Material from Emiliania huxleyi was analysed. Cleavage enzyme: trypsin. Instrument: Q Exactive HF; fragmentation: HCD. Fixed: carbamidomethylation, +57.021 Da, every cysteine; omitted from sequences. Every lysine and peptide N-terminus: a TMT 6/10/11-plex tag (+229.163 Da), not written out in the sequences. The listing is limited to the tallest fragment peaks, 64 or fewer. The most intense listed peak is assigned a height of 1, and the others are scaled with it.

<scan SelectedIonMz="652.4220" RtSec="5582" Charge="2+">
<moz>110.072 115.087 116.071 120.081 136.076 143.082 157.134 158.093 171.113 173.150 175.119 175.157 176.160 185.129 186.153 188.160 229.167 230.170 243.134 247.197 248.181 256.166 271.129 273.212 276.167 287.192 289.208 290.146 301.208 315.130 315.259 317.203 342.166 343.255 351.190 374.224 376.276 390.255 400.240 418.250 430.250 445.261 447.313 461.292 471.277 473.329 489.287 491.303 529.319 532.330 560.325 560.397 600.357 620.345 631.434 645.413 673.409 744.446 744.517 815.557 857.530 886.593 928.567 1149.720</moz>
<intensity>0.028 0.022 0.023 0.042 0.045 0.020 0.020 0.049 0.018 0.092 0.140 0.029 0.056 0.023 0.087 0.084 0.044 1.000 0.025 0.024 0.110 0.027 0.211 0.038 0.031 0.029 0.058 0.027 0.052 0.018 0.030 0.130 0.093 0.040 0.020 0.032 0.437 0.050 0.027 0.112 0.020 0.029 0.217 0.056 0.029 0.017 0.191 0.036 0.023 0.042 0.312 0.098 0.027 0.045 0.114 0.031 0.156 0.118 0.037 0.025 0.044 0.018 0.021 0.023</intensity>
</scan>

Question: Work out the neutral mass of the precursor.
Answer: 1302.829 Da, obtained as 2 × (m/z − 1.00728).

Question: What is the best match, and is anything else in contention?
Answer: STAAIAIAK (0.99)

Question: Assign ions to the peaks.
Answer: internal-AA-28 at 115.09; internal-AA at 143.08; internal-AI-28 at 157.13; internal-AI at 185.13; whole tag at 230.17; internal-AAI at 256.17; a1 at 289.21; b1 at 317.20; y1 at 376.28; a2 at 390.26; b2-18 at 400.24; b2 at 418.25; y2 at 447.31; a3 at 461.29; b3-18 at 471.28; b3 at 489.29; a4 at 532.33; b4 at 560.33; y3 at 560.40; y4 at 631.43; a5 at 645.41; b5 at 673.41; b6 at 744.45; y5 at 744.52; y6 at 815.56; b7 at 857.53; y7 at 886.59; b8 at 928.57